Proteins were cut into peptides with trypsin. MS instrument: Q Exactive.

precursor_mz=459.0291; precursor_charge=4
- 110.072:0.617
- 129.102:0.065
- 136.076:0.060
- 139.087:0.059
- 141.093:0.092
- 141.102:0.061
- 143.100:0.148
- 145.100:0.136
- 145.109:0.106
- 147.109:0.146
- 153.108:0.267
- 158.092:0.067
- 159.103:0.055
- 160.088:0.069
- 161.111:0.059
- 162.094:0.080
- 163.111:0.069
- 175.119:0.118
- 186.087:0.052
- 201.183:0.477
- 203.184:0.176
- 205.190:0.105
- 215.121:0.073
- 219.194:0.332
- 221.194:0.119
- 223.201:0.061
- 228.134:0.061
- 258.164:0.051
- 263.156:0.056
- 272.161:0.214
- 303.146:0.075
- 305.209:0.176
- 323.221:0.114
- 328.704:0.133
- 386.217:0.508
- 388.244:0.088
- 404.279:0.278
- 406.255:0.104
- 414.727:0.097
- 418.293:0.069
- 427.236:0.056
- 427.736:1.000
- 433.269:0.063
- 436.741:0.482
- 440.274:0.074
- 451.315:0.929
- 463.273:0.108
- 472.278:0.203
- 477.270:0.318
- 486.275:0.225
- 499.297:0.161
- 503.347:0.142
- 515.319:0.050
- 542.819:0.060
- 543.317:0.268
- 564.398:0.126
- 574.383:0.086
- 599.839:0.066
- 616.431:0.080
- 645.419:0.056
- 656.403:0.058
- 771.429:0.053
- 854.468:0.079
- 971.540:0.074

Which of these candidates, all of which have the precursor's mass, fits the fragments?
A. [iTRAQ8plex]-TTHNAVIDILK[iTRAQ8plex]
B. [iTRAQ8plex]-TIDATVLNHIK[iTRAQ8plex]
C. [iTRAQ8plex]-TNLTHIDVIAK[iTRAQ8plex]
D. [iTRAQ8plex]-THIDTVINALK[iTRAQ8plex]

Answer: D
Matched b and y ion counts: 3 for A, 3 for B, 3 for C and 14 for D.

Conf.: very strong
Marked peaks: 110.072 [imm H], 158.092 [int. NA-CO], 186.087 [int. NA], 228.134 [int. IN], 263.156 [b2-H2O++], 272.161 [b2++], 305.209 [cleaved tag], 328.704 [b3++], 386.217 [b4++], 406.255 [b1], 427.736 [b5-H2O++], 436.741 [b5++], 451.315 [y1], 477.270 [b6-H2O++], 486.275 [b6++], 515.319 [a2], 542.819 [b7++], 543.317 [b2], 564.398 [y2], 599.839 [b8++], 656.403 [b3], 771.429 [b4], 854.468 [b5-H2O], 971.540 [b6]